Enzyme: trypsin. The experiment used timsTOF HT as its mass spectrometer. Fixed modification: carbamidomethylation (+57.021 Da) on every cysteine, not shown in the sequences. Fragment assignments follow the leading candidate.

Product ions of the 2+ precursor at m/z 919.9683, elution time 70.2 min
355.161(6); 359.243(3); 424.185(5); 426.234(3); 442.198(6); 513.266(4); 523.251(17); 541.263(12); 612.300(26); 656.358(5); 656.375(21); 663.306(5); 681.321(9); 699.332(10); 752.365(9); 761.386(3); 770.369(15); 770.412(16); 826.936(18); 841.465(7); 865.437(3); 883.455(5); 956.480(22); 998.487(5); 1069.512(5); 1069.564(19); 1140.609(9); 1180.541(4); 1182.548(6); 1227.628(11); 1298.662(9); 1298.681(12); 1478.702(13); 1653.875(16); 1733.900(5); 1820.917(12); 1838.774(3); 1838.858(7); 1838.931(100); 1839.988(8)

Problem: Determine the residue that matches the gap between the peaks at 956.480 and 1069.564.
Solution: The gap comes to 113.084. The residue that fits is leucine or isoleucine (L/I), residue mass 113.084.

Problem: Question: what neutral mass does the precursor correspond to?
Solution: Applying (m/z − 1.00728) × 2 yields 1837.922 Da.

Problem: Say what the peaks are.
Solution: b4 355.161 | y3 359.243 | b5-H2O 424.185 | int(PASVA) 426.234 | b5 442.198 | a6 513.266 | b6-H2O 523.251 | b6 541.263 | b7 612.300 | y6 656.375 | b8-H2O 681.321 | b8 699.332 | b9-H2O 752.365 | b9 770.369 | y7 770.412 | y17++ 826.936 | y8 841.465 | b10-H2O 865.437 | b10 883.455 | y9 956.480 | b11 998.487 | b12 1069.512 | y10 1069.564 | y11 1140.609 | y12 1227.628 | y13 1298.662 | precursor 1838.931

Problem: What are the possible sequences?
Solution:
#1 ADPASVASALDANPEALAR (confidence 99%)

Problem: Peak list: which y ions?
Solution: y3, y6, y7, y8, y9, y10, y11, y12, y13 and y17.